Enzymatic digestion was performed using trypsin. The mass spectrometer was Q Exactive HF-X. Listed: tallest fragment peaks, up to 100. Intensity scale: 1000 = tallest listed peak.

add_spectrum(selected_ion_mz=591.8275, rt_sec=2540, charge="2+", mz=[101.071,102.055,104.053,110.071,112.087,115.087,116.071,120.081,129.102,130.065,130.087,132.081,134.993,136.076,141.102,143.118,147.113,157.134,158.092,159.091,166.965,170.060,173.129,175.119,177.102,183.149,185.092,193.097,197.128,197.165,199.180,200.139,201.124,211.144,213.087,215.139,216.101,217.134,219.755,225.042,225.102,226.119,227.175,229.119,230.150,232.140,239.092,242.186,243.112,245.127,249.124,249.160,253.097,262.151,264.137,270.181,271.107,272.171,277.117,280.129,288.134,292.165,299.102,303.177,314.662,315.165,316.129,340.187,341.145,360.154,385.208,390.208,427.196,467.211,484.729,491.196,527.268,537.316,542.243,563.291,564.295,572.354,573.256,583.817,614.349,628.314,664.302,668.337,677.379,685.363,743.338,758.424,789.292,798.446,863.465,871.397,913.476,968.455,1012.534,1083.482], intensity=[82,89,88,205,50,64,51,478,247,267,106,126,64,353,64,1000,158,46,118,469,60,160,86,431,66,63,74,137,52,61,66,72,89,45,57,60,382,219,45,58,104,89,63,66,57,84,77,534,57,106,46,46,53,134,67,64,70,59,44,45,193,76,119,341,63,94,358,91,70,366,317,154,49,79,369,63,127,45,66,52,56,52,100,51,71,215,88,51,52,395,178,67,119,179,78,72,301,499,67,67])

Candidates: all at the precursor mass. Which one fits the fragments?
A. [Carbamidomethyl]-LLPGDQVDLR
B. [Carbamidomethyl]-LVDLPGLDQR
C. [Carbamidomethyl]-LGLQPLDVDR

B

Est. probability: 85%
Assignments: 175.119: y1, 303.177: y2, 685.363: y6, 798.446: y7, 913.476: y8, 1012.534: y9, 270.181: b2, 385.208: b3, 158.092: y1-NH3, 668.337: y6-NH3, 143.118: a1, 242.186: a2, 101.071: Imm-Q, 112.087: Imm-R-NH3